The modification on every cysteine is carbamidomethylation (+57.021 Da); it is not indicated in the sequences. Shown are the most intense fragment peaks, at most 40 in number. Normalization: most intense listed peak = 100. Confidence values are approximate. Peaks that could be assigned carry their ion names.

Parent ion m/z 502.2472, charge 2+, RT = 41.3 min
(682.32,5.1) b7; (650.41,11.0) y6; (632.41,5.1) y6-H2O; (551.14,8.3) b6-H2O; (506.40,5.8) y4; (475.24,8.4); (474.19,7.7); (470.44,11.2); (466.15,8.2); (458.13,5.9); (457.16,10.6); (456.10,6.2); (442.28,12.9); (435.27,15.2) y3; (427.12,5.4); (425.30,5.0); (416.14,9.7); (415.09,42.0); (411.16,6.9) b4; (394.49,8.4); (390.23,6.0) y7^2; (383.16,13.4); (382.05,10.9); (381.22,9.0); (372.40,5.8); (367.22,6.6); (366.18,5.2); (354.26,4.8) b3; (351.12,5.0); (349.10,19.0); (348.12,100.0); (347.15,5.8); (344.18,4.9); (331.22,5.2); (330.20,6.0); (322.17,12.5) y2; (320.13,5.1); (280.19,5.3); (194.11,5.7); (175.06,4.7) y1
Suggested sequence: [Gln->pyro-Glu]-QLEGSAIM[Oxidation]R (prob. 99%)
Precursor mass error: -0.6 ppm; Bonds covered: 7 of 8; Precursor neutral mass: 1002.480 Da; Order taken from the database: Q1-L2

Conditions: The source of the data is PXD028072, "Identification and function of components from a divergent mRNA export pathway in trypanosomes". Organism(s): Trypanosoma cruzi Dm28c. Experimental condition: strain: Dm28c; treatment: pull-down bait TceIF4AIII. Enzyme used for proteolysis: trypsin. The measurements were made on LTQ Orbitrap XL ETD. Expect fragment mass errors of up to 0.5 m/z.